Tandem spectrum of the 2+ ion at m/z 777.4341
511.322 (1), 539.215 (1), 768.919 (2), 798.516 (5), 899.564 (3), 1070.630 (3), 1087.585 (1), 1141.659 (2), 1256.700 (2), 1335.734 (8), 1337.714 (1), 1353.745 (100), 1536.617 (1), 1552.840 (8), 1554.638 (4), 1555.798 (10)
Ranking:
* SIPDAGNTPIALSAVK, very likely
Neutral mass: 1552.854 Da; Peptide ends: one end was not made by the enzyme; Order not fixed by the main ion series: S1-I2, G6-N7, P9-K16
Fragment matches: 768.919 precursor-NH3^2, 798.516 y8, 899.564 y9, 1070.630 y11, 1141.659 y12, 1256.700 y13, 1335.734 y14-H2O, 1353.745 y14

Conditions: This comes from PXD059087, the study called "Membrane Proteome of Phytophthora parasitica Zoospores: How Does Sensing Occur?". The analysed material came from Phytophthora nicotianae. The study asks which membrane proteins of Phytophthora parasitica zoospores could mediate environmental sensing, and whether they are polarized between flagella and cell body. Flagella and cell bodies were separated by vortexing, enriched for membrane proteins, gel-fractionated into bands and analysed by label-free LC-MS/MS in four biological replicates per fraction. Sample details: material: zoospore flagella membrane fraction; time: zoospore stage; medium: V8 liquid medium, then 2% water agar for 7 days, zoospores released in water; extract: membrane-enriched (Mem-PER), SDS-PAGE gel band in-gel tryptic digest. Cleaved with trypsin. MS used: timsTOF Pro.